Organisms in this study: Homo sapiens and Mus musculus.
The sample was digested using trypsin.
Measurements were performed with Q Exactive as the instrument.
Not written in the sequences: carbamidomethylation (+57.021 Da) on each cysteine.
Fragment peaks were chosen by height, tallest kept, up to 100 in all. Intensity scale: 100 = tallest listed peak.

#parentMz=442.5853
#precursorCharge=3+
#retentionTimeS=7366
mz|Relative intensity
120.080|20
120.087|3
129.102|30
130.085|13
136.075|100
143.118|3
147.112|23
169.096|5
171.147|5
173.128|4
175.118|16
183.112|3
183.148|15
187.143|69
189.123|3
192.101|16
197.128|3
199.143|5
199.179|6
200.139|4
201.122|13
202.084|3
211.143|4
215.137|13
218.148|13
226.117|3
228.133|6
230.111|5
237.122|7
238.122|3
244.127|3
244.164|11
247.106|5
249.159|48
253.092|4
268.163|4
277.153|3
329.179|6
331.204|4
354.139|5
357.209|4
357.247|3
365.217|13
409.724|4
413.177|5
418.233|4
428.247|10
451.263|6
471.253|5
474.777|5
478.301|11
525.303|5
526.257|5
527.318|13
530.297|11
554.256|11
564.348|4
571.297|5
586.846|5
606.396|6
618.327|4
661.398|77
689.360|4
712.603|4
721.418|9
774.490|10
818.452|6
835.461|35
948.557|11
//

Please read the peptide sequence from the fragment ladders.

The precursor is at m/z 442.5853, its charge is 3+, and its neutral mass is 1324.734 Da.

y series, reading in from the C-terminus, initial value water plus a proton (19.018):
y1 147.112: +128.094 = K
y2 218.148: +71.036 = A
y3 365.217: +147.069 = F
y4 478.301: +113.084 = L/I
y5 606.396: +128.095 = K
y6 721.418: +115.022 = D
y7 835.461: +114.043 = N
y8 948.557: +113.096 = L/I
From the last y ion up to MH+: 377.18 = a stretch that the mass alone does not identify

Putting the steps together: {377.18}LNDKLFAK. This is not a full sequence. L is written for L/I.

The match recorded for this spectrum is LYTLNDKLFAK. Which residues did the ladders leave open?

LYT accounts for the 377.18 gap (calc. 377.195).
Peptide mass: 1324.739 Da (calculated).

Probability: 99%
Ion assignments:
- 147.112: y(1)
- 218.148: y(2)
- 365.217: y(3)
- 183.112: y(3)^2
- 478.301: y(4)
- 606.396: y(5)
- 721.418: y(6)
- 835.461: y(7)
- 418.233: y(7)^2
- 948.557: y(8)
- 474.777: y(8)^2
- 525.303: y(9)^2
- 277.153: b(2)
- 129.102: y(1)-18
- 130.085: y(1)-17
- 200.139: y(2)-18
- 201.122: y(2)-17
- 409.724: y(7)-17^2
- 249.159: a(2)
- 187.143: TL-28 internal
- 197.128: TL-18 internal
- 215.137: TL internal
- 228.133: LN internal
- 244.127: DK internal
- 329.179: TLN internal
- 357.209: DKL internal
- 471.253: LNDK internal
- 120.080: Imm-F
- 136.075: Imm-Y